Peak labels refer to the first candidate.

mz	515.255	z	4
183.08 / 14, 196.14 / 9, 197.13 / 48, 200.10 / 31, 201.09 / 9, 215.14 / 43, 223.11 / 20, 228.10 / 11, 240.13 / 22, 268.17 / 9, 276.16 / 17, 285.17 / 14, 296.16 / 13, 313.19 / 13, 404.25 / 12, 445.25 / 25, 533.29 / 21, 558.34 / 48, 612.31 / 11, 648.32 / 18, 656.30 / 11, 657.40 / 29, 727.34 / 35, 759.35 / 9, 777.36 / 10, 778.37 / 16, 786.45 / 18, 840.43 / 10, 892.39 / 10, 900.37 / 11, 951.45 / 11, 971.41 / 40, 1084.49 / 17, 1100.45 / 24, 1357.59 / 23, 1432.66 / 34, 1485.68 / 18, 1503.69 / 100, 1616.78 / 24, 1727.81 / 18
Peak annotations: 276.16 (y2); 404.25 (y3); 533.29 (y4); 648.32 (y5); 777.36 (y6); 892.39 (y7); 1432.66 (y12); 1503.69 (y13); 1616.78 (y14); 759.35 (y6-18); 1485.68 (y13-18); 1727.81 (y15-17); 296.16 (b3-18); 215.14 (a2); 285.17 (int AGR); 313.19 (int LAQ)
Top hit: ELAQIAGRPTEDEDEKEK - very likely, 95%
Modifications: none; Intensity explained: 43%; Bonds covered: 9 of 17; Observed mass: 2056.991 Da; Residues whose order the peaks leave open: E1-Q4, G7-E11, E17-K18

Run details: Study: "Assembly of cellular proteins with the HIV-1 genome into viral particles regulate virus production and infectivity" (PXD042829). Material from Homo sapiens was analysed. Experimental condition: strain: SupT1; material: whole-cell lysate; dataset: whole-cell proteome. The peptides come from proteins digested with trypsin. The spectra were recorded on Q Exactive. The peak lists were processed by MaxQuant, which moves fragments of known charge to their 1+ m/z.